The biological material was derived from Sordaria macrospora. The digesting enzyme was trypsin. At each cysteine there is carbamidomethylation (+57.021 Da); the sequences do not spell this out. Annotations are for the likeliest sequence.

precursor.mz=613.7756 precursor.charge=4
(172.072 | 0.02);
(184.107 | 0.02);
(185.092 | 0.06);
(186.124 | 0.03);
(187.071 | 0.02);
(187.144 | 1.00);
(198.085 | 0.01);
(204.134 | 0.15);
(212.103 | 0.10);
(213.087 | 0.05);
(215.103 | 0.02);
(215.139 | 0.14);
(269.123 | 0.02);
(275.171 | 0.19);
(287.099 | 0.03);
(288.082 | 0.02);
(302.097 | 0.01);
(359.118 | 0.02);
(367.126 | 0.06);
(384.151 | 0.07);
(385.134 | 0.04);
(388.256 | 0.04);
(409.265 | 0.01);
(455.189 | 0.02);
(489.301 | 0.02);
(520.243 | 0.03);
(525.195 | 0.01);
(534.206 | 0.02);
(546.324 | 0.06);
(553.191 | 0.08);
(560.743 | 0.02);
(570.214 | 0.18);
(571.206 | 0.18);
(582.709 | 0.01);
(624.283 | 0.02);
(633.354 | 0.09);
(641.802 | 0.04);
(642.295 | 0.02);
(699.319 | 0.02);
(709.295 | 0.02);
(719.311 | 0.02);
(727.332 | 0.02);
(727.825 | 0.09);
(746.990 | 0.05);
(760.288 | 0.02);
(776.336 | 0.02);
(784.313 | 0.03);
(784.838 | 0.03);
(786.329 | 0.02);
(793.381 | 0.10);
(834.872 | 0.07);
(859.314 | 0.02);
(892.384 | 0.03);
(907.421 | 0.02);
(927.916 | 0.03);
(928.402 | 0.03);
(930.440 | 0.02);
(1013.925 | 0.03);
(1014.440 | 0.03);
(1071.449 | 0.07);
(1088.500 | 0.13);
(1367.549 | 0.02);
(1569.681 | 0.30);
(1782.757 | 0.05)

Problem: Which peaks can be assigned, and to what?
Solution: y2 = 204.134 | y3 = 275.171 | y4 = 388.256 | y5 = 489.301 | y6 = 546.324 | y7 = 633.354 | y8 = 793.381 | y9 = 930.440 | y11 = 1088.500 | y13++ = 641.802 | y14++ = 699.319 | y15++ = 727.825 | y16 = 1569.681 | y17++ = 834.872 | y18++ = 892.384 | y19++ = 927.916 | y21++ = 1013.925 | b2 = 215.139 | y2-H2O = 186.124 | y15-NH3++ = 719.311 | y16-H2O++ = 776.336 | a2 = 187.144 | int(NG) = 172.072 | int(PN-CO) = 184.107 | int(DA) = 187.071 | int(PN) = 212.103 | int(DV) = 215.103 | int(PNG) = 269.123 | int(NGD) = 287.099 | int(DGN[+0.9840]) = 288.082 | int(DAD) = 302.097 | int(GDAD) = 359.118 | int(PNGD) = 384.151 | int(PNGDA) = 455.189 | int(PNGDAD) = 570.214

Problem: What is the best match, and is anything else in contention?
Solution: TIPNGDADVDGN[+0.9840]GHGTHCSGTIAGK - 95%

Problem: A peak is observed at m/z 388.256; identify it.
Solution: That's y4 at m/z 388.256, in other words the last 4 residues (IAGK), charge 1+.

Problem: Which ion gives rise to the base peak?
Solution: The peak at m/z 187.144 is the ion a2, which here means the first 2 residues (TI), charge 1+, minus CO.

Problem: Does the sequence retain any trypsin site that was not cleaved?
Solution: Missed cleavages: none.

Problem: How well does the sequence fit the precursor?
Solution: Referenced to the computed m/z of 613.7753, the error is +0.5 ppm.